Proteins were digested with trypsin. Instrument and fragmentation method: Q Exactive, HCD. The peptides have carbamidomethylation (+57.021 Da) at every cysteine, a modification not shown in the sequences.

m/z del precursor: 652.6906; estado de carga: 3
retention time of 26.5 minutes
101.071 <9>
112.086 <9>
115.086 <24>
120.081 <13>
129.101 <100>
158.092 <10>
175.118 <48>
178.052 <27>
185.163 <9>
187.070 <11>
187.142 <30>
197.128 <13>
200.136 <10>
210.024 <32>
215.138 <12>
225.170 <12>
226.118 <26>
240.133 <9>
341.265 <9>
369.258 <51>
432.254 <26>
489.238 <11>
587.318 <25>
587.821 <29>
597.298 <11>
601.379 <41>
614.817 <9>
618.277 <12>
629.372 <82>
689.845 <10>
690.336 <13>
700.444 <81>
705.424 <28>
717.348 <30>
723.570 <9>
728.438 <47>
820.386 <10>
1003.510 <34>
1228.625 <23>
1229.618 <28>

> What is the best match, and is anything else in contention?
RIVPYVPQGTKVEQGER
Estimated probability: 99%

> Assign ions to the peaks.
mz,ion
629.372,b5
700.444,a6
369.258,b3
175.118,y1
728.438,b6
601.379,a5
1003.510,y9
717.348,y6
1229.618,y11 13C
1228.625,y11
618.277,y5
489.238,y4
158.092,y1-NH3
341.265,a3
614.817,y11²⁺
112.086,R-NH3 immonium
101.071,Q immonium

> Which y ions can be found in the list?
y1, y4, y5, y6, y9 and y11.

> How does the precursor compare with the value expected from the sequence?
Calculation gives m/z 652.6936, hence an error of -4.5 ppm.

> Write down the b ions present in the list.
b3, b5 and b6.

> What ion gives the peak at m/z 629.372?
The peak at m/z 629.372 is b5: the first 5 residues (RIVPY), charge 1+.